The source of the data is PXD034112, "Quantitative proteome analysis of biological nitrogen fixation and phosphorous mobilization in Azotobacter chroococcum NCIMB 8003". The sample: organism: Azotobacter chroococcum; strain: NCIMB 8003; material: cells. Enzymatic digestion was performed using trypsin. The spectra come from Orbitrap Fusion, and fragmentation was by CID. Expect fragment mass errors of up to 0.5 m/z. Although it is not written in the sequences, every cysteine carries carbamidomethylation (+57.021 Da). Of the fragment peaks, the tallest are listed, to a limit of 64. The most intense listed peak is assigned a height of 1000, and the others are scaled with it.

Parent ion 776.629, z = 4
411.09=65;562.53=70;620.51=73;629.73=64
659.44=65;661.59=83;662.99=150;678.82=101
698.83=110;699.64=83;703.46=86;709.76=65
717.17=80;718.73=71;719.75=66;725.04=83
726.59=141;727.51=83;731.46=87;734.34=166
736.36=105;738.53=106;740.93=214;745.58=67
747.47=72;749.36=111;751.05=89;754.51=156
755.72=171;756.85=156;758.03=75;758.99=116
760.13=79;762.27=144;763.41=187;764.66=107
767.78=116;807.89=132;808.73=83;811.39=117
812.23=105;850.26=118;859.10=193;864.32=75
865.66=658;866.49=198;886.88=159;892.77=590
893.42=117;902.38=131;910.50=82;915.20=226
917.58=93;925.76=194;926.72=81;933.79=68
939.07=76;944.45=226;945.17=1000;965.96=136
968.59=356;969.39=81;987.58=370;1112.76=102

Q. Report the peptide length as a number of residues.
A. 30 amino acid residues.

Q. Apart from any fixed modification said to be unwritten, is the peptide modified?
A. Yes, it carries oxidation on M23.

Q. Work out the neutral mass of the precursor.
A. Result 3102.487 Da; calc: (m/z − 1.00728) × 4.

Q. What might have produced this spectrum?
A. GSGAGVQDFLNKTVDFAASDSAM[Oxidation]KDEDIAK, probability 99%

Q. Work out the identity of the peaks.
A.
- 562.53: y10^2
- 807.89: y15^2
- 865.66: y16^2
- 915.20: y17^2
- 892.77: y24^3
- 968.59: y27^3
- 987.58: y28^3
- 745.58: b15^2
- 933.79: b19^2
- 411.09: b6-H2O

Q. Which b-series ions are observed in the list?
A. b15 and b19.

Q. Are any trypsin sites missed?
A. Total missed: 2 (after K12 and K24).

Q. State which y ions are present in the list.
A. y10, y15, y16, y17, y24, y27 and y28.